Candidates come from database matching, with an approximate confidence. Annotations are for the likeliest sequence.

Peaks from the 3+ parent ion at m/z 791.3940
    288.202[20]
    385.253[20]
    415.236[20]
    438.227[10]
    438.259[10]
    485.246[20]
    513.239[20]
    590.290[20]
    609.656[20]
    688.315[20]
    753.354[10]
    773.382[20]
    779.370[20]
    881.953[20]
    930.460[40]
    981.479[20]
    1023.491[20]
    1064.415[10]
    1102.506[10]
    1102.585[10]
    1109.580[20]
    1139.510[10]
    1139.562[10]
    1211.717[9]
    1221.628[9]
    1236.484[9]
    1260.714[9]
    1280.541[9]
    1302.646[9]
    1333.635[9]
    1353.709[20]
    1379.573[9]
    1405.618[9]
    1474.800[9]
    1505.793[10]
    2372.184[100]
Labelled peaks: 513.239 b4; 779.370 y7; 881.953 y16 2+; 930.460 y17 2+; 1221.628 b11; 1505.793 y14
Sequence: DLFHPEQLIAGKEDAANNYAR
Estimated probability: 90%
PTMs: none | Theoretical neutral mass: 2371.1557 Da | Precursor error: +1.9 ppm | Matched intensity: 19% | Backbone bonds with an ion: 5 of 20

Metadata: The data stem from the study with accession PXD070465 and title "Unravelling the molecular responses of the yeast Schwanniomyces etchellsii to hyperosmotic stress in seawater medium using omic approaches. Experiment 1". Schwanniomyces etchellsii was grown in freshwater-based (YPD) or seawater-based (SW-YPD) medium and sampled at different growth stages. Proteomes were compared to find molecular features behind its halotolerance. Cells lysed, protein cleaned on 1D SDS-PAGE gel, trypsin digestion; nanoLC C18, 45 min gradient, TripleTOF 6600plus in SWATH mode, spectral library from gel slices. Cleaved with trypsin. Mass spectrometer: TripleTOF 6600+.